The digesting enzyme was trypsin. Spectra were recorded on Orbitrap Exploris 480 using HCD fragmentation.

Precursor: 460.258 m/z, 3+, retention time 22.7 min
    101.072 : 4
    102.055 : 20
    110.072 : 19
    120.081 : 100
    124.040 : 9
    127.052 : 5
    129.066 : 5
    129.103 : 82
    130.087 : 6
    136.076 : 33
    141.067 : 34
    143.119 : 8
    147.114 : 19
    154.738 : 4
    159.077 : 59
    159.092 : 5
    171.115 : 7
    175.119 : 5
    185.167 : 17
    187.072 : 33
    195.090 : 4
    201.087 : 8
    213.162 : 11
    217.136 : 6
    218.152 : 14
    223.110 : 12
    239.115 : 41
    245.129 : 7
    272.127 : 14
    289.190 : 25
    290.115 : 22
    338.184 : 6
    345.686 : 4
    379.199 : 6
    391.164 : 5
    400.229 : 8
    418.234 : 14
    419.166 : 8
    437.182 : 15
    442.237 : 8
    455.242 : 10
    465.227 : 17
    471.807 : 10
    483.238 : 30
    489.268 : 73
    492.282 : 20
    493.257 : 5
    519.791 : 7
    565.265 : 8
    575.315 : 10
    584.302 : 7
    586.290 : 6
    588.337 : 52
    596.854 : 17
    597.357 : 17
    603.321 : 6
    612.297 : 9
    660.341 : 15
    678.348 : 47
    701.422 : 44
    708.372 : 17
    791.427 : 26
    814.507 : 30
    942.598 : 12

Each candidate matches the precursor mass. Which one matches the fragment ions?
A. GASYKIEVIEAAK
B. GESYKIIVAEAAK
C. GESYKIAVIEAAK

The answer is B. Number of matched b and y ions: 5 for A, 15 for B and 12 for C.

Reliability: 99%
Interpreted peaks:
y1 147.11
y2 218.15
y3 289.19
y4 418.23
y5 489.27
y6 588.34
y7 701.42
y8 814.51
y9 942.60
y9(2+) 471.81
y11(2+) 596.85
b2 187.07
b5 565.27
b6 678.35
b7 791.43
y1-H2O 129.10
y1-NH3 130.09
b6-H2O 660.34
a2 159.08
internal VA-CO 143.12
internal VA 171.12
internal IV-CO 185.17
internal AE 201.09
internal IV 213.16
internal AEA 272.13
internal SYK 379.20
internal SYKI 492.28
E immonium 102.06
Y immonium 136.08
y11(2+) M+1 597.36